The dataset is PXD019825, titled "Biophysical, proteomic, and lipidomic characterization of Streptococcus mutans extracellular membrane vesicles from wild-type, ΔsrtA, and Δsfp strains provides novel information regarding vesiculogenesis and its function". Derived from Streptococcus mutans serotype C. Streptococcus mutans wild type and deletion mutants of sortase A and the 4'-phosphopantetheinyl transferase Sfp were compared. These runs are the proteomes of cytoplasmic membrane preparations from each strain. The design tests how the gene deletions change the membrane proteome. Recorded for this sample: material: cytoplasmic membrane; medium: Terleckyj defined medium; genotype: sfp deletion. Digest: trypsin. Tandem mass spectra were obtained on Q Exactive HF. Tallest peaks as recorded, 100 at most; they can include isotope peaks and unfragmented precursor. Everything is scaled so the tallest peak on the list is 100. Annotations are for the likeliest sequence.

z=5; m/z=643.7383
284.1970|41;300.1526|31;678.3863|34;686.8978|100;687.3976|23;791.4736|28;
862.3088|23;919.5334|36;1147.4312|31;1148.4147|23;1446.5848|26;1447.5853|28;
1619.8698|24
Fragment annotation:
678.39,y5
791.47,y6
919.53,y7
686.90,y11²⁺
284.20,b3
300.15,int LGE
687.40,y11²⁺ iso1
Candidate sequences: {"VIALGEIGLDYHWMEDPKEVQIEVFKR": "60%"}